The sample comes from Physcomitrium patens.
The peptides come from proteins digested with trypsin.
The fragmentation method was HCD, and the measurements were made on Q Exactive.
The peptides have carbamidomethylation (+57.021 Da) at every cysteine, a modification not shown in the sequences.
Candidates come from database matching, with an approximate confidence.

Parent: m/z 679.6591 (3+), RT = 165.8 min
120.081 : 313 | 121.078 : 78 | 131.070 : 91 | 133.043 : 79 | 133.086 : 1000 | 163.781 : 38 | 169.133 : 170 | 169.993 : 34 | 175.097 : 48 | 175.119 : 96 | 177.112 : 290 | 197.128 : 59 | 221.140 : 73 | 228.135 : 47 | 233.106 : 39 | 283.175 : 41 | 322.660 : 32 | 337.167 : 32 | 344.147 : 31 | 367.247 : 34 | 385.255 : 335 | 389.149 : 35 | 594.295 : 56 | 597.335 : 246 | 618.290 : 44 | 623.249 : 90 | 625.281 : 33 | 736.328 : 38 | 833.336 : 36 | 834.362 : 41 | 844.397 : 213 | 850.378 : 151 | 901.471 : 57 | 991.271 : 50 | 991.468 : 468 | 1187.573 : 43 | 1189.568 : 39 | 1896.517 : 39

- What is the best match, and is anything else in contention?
  FSDCILNPVFSCPDPIR
Estimated probability: 99%
Runners-up: -

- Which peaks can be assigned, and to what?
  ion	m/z
immonium F	120.081
immonium C(cam)	133.043
int PV-CO	169.133
y(1)	175.119
int PV	197.128
int LN	228.135
y(3)-H2O	367.247
y(3)	385.255
int DCI	389.149
y(10)++	594.295
y(5)	597.335
b(5)	623.249
b(6)	736.328
b(7)-NH3	833.336
y(7)	844.397
b(7)	850.378
y(8)	991.468
y(10)	1187.573